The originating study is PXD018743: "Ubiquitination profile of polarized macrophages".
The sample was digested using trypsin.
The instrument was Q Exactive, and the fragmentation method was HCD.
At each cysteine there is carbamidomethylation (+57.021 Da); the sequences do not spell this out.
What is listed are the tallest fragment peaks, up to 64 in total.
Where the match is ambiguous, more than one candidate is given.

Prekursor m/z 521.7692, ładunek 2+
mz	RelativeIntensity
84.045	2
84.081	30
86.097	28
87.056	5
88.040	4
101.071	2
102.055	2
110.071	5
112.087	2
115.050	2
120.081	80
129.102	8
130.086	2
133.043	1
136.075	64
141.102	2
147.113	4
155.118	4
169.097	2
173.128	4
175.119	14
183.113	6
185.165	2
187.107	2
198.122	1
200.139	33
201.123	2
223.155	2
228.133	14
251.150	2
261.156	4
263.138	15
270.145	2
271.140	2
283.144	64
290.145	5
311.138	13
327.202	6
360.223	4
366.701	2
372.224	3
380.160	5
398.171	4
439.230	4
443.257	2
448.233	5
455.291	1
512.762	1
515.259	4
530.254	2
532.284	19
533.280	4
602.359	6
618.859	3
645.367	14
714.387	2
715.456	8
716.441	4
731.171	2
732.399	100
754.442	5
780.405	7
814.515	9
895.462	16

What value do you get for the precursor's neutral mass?
(m/z − 1.00728) × 2 = 1041.524 Da.

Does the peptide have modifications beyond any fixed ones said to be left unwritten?
Yes, the following: a diglycine remnant of ubiquitin on K5.

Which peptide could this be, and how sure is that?
FYSIK[GG]DR [very high]

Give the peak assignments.
175.119 y(1) | 290.145 y(2) | 532.284 y(3) | 645.367 y(4) | 732.399 y(5) | 366.701 y(5)²⁺ | 895.462 y(6) | 448.233 y(6)²⁺ | 311.138 b(2) | 398.171 b(3) | 515.259 y(3)-NH3 | 714.387 y(5)-H2O | 439.230 y(6)-H2O²⁺ | 380.160 b(3)-H2O | 283.144 a(2) | 512.762 parent-H2O²⁺ | 173.128 SI-CO internal | 183.113 SI-H2O internal | 201.123 SI internal | 86.097 immonium L/I | 88.040 immonium D | 112.087 immonium R-NH3 | 120.081 immonium F | 136.075 immonium Y